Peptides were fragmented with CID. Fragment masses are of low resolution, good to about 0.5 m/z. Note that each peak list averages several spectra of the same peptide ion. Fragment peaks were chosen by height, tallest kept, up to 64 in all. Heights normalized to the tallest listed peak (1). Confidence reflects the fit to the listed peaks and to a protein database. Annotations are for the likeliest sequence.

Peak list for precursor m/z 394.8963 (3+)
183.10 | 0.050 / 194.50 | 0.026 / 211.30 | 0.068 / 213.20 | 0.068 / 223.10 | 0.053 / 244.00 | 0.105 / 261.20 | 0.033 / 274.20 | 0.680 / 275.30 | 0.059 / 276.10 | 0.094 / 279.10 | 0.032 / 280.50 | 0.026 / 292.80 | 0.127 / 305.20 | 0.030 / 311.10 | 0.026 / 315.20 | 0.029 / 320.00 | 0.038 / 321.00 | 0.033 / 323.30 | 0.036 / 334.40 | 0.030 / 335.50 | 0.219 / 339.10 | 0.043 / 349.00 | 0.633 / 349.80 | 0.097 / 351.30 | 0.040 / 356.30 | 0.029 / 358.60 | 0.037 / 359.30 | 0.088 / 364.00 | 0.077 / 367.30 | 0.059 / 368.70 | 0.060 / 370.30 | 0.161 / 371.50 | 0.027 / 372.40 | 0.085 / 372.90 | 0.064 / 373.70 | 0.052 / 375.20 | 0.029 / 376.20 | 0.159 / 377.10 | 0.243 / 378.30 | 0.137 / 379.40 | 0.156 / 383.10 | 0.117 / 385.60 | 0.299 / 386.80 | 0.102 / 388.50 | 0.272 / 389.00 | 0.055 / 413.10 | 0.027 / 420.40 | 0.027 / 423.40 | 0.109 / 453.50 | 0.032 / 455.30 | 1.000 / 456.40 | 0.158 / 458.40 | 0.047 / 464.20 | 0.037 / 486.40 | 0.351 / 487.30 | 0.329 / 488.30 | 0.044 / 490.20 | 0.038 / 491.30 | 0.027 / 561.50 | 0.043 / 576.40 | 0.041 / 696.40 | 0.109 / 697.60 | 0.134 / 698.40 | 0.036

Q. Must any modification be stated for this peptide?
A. Negative.

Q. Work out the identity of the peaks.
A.
274.20 y2 +VR
486.40 y4 +PD
696.40 y6 +PL
349.00 y6++
292.80 b5++
697.60 b6 +L
455.30 b8++ +PD
370.30 b3-H2O
244.00 y4++ or b4++
698.40 b6 iso1

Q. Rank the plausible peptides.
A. HIHVPLPDVR
Confidence: 0.99

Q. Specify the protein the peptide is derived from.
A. ATP-dependent zinc metalloprotease YME1 homolog (SPCC965.04c, O59824), residues 432 to 441.